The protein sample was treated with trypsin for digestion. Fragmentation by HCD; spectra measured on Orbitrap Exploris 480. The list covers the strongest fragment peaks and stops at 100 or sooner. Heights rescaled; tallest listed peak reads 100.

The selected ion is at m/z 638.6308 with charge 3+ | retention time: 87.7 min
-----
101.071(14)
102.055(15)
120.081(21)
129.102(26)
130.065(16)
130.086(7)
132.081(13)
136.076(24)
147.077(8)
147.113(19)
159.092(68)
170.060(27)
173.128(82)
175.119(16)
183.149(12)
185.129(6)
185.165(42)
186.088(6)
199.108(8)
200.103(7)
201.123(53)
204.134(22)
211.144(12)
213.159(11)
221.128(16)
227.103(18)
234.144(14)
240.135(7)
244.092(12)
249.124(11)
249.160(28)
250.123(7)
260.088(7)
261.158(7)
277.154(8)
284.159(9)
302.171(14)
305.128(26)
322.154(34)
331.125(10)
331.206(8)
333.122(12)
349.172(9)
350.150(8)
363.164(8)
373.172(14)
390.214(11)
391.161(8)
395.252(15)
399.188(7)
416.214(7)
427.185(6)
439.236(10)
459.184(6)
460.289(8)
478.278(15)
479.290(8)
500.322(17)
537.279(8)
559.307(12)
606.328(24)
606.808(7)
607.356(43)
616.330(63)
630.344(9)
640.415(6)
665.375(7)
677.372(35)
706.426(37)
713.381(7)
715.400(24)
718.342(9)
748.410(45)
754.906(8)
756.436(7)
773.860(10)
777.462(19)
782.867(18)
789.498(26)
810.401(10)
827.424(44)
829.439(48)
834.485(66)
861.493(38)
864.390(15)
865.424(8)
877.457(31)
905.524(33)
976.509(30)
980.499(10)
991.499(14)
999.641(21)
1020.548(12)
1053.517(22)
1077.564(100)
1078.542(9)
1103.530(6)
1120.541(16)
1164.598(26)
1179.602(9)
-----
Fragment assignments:
y(1) +K 147.113
y(2) +G 204.134
y(3) +W 390.214
y(4) +F 537.279
y(5) +K 665.375
y(7) +PD 877.457
y(7)^2 439.236
y(8) +N 991.499
y(9) +E 1120.541
y(12)^2 +ESV 718.342
y(13)^2 +E 782.867
b(2) +WY 350.150
y(1)-H2O 129.102
y(1)-NH3 130.086
y(13)-H2O^2 773.860
a(2) 322.154
immonium E 102.055
immonium F 120.081
immonium Y 136.076
immonium W 159.092
What it could be:
1. WYEESVENPDKFWGK | almost certain
Modified residues: none
Formula: C90H120N20O27
Calculated monoisotopic mass: 1912.8632 Da
Error: +3.9 ppm
Backbone bonds with an ion: 10 of 14
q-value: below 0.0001
Precursor neutral mass: 1912.871 Da
Probable co-eluting peptide: LSGDAGAVFATIR, 2+, precursor 639.35. Ions: y(1) 175.119, b(2) 201.123, b(4) 373.172, y(4) 460.289, y(5) 607.356, y(6) 706.426, y(7) 777.462, y(8) 834.485, y(9) 905.524, y(10) 1020.548, y(11) 1077.564, y(12) 1164.598